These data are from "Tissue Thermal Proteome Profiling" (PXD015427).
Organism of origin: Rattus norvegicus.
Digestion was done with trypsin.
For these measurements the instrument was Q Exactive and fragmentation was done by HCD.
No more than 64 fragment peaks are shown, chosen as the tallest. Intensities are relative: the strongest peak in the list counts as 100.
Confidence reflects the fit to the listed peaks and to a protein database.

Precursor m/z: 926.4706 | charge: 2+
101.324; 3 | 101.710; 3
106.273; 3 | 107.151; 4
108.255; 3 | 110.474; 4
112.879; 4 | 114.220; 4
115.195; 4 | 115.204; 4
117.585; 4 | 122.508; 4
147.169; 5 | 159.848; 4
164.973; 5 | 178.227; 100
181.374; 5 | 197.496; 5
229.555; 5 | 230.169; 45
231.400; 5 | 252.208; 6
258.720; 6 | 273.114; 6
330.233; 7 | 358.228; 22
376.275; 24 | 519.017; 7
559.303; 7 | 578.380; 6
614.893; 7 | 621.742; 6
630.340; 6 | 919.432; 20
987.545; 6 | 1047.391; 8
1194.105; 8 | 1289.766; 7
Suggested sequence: [TMT6plex]-QSNASSDVEAEEK[TMT6plex]
P(correct): 0.90
Elemental formula: C70[13C]8H128N18[15N]2O31
Precursor mass error: +0.2 ppm
Matched intensity: 34%
Cleavages seen: 5 of 12
Organism: Rattus norvegicus
Measured neutral mass: 1850.927 Da
Order taken from the database: S2-N3, S5-D7, V8-E12
Explained peaks: intact tag (230.169); a(1) (330.233); b(1) (358.228); y(1) (376.275); b(3) (559.303); b(4) (630.340); b(7) (919.432)